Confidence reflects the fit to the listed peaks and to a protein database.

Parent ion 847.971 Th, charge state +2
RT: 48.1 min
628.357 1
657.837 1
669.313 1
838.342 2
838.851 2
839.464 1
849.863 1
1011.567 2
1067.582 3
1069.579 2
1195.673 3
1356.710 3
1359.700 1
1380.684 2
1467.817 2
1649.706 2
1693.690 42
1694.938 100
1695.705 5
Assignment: VEGTLKGPEVDLKGPR, 0.60 / something unlisted, 0.40
Precursor neutral mass: 1693.927 Da
Identified fragments: 628.357 b6 | 839.464 parent-17^2 | 1067.582 y10 | 1195.673 y11 | 1694.938 parent

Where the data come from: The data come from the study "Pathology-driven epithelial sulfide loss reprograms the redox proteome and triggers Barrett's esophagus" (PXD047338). Derived from Homo sapiens. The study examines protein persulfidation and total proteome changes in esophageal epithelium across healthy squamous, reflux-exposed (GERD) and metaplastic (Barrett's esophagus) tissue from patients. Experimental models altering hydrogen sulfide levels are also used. Recorded for this sample: material: esophageal biopsy. Proteins were cut into peptides with trypsin. Analysis was carried out on timsTOF Pro 2.